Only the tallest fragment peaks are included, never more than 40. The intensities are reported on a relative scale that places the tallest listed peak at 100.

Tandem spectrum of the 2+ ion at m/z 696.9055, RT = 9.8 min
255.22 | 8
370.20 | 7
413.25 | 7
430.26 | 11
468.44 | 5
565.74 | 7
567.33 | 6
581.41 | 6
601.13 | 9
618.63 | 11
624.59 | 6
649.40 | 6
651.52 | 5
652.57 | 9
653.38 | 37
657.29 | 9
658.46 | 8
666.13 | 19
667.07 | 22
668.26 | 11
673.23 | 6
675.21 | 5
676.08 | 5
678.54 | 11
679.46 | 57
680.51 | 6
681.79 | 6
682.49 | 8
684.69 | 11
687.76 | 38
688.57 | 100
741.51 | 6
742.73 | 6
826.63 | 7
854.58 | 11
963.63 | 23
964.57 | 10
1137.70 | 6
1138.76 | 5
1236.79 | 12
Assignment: RVVALLSSHPSAR
Reliability: firm, 99%
Modified residues: none
Mass error: -2.4 ppm
Matched intensity: 29%
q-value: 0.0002
Source protein: Uncharacterized protein (Tb06.3A7.700, Q585C7)
Protein's organism: Trypanosoma brucei
Neutral mass: 1391.796 Da
Residues whose order the peaks leave open: V3-L5, P10-R13
Peaks accounted for: 430.26 [y4], 567.33 [y5], 741.51 [y7], 854.58 [y8], 1137.70 [y11], 1236.79 [y12], 652.57 [b6], 826.63 [b8], 963.63 [b9], 413.25 [y4-NH3], 624.59 [a6], 687.76 [parent-H2O++], 964.57 [b9 iso1], 1138.76 [y11 iso1]

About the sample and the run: The sample was obtained from Trypanosoma brucei brucei TREU927. Sample conditions: strain: TREU927; material: affinity-purified mitoribosomal small subunit assembly intermediate. Enzyme used for proteolysis: trypsin. MS used: LTQ Orbitrap Elite. Fragment masses are of low resolution, good to about 0.5 m/z.